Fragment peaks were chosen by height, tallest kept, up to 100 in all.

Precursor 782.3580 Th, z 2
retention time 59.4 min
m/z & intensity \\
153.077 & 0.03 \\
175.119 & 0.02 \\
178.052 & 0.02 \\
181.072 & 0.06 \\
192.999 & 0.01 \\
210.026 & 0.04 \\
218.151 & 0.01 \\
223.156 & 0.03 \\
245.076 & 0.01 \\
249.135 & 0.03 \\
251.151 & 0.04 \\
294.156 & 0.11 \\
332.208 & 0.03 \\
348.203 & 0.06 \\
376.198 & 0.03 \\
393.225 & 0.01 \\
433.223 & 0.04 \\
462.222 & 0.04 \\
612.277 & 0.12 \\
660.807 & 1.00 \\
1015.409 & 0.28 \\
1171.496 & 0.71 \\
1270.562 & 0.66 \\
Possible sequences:
- (carb)-HLVGVC(cam)YTEDEAK: 90%
Theoretical neutral mass: 1562.7035 Da
Error: -1.3 ppm
Cleavages seen: 6 of 12
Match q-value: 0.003
Observed mass: 1562.701 Da
Order not shown by the fragments: G4-V5, C6-E9, D10-E11, A12-K13
Explained peaks: y10 = 1171.50 | y11 = 1270.56 | y8 = 1015.41 | b2 = 294.16 | b1 = 181.07 | y4 = 462.22 | a1 = 153.08 | b3 = 393.23 | y2 = 218.15 | int(ED) = 245.08

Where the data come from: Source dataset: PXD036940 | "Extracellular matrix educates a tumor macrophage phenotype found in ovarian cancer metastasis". Material from Homo sapiens was analysed. Peptides were generated by digestion with trypsin. Mass spectrometer used: Q Exactive.